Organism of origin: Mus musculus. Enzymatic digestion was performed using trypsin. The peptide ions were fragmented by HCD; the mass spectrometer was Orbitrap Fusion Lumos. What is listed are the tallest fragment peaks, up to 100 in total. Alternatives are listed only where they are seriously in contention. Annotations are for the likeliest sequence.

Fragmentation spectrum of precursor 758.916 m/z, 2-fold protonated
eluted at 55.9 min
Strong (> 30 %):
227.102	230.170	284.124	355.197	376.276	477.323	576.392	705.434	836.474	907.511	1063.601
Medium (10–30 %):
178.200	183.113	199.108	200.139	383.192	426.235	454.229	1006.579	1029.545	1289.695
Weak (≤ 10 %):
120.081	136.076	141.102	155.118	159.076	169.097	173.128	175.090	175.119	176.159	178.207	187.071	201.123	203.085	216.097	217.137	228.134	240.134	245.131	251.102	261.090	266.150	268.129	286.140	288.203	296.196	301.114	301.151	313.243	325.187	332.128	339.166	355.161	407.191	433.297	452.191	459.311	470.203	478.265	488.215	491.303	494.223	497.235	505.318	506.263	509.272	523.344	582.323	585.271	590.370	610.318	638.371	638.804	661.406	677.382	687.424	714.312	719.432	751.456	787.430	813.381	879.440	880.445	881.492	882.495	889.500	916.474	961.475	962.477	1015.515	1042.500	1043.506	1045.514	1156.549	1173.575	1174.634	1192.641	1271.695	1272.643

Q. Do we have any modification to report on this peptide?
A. Yes. Reportable: a TMT 6/10/11-plex tag on K12.

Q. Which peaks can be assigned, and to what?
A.
376.276	y1 +K(+229.16)
477.323	y2 +T
576.392	y3 +V
705.434	y4 +E
836.474	y5 +M
907.511	y6 +A
1006.579	y7 +V
1063.601	y8 +G
1192.641	y9 +E
1289.695	y10 +P
228.134	b2 +NL
325.187	b3 +P
454.229	b4 +E
610.318	b6 +GV
459.311	y2-H2O
687.424	y4-H2O
889.500	y6-H2O
1174.634	y9-H2O
1271.695	y10-H2O
494.223	b5-NH3
200.139	a2
426.235	a4
582.323	a6
159.076	internal EG-CO
173.128	internal VT-CO
175.090	internal AM-CO
183.113	internal VT-H2O
187.071	internal EG
199.108	internal PE-CO
201.123	internal VT
203.085	internal AM
227.102	internal PE
261.090	internal ME
268.129	internal EGV-H2O
284.124	internal PEG
286.140	internal EGV
332.128	internal AME
383.192	internal PEGV
585.271	internal PEGVAM
230.170	intact tag

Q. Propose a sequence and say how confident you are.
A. NLPEGVAMEVTK(+229.16)
Probability correct: 99%
Could also be: -

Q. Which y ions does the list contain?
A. y1, y2, y3, y4, y5, y6, y7, y8, y9 and y10.

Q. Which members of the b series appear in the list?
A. b2, b3, b4 and b6.

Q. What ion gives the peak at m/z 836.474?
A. m/z 836.474 represents y5, namely the last 5 residues (MEVTK), charge 1+.